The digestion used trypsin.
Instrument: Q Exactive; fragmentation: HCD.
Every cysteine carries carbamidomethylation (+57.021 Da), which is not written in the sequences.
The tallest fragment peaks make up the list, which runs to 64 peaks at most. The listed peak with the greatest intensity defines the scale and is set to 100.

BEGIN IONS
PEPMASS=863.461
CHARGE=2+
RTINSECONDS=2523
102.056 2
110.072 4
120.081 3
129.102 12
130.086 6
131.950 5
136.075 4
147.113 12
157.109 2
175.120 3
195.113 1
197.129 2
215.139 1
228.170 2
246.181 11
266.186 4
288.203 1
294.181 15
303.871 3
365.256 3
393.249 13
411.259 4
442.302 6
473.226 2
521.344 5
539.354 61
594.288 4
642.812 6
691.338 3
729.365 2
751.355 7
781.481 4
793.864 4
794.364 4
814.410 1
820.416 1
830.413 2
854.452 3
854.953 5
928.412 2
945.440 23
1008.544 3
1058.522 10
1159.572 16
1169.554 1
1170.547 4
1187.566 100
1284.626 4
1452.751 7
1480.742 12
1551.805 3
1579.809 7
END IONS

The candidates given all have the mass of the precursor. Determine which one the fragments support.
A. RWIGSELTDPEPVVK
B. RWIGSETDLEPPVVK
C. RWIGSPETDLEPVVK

Chosen: B (RWIGSETDLEPPVVK).

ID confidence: 99%
What each peak is: 1187.566: b10 | 539.354: y5 | 945.440: b8 | 1159.572: a10 | 294.181: internal PPV | 393.249: internal PPVV | 147.113: y1 | 1480.742: b13 | 129.102: y1-H2O | 246.181: y2 | 1058.522: b9 | 1452.751: a13 | 1579.809: b14 | 442.302: y4 | 130.086: y1-NH3 | 642.812: b11++ | 854.953: p-NH3++ | 1170.547: b10-NH3 | 1284.626: b11 | 781.481: y7 | 594.288: b10++ | 1551.805: y14-H2O | 854.452: p-H2O++ | 691.338: b12++ | 473.226: b8++ | 197.129: internal PV | 729.365: b6 | 928.412: b8-NH3 | 830.413: b7 | 102.056: imm(E) | 228.170: y2-H2O | 195.113: internal PP | 1169.554: b10-H2O